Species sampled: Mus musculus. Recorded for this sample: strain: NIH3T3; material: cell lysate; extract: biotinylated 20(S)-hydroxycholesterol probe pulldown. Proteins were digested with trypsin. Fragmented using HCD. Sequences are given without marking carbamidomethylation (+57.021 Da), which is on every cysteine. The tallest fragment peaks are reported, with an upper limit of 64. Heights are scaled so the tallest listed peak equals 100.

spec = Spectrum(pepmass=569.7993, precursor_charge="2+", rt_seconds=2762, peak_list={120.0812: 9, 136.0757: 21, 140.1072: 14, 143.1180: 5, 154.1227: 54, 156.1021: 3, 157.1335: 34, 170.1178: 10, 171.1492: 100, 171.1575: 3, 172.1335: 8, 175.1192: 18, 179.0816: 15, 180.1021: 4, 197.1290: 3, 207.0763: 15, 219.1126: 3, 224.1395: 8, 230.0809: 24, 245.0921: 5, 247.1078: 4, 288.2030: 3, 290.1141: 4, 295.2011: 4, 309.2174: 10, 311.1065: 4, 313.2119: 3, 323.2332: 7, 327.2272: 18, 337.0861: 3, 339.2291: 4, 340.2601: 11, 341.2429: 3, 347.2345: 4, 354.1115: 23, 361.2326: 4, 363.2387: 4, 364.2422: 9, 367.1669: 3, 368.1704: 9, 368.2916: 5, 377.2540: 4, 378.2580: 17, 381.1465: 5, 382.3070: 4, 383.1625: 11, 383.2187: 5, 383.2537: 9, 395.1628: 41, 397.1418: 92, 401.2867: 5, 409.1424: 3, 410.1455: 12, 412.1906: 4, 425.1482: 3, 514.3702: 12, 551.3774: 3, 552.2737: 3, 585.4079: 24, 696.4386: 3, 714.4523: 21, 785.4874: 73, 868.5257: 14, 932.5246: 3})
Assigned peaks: y1 +R at 175.1192, y2 +L at 288.2030, y3 +L at 401.2867, y4 +L at 514.3702, y5 +A at 585.4079, y6 +E at 714.4523, y7 +A at 785.4874, y8 +M(ox) at 932.5246, b1 +(carb)-Y at 207.0763, b2 +M(ox) at 354.1115, b3 +A at 425.1482, y6-H2O at 696.4386, y8-CH4SO at 868.5257, b2-CH4SO at 290.1141, a1 at 179.0816, internal LLL at 340.2601, imm Y at 136.0757
Matches: {"(carb)-YM(ox)AEALLLR": "85%", "another sequence or form": "15%"}
Elemental formula: C50H83N13O15S
Calculated monoisotopic mass: 1137.5852 Da
Precursor error: -1.0 ppm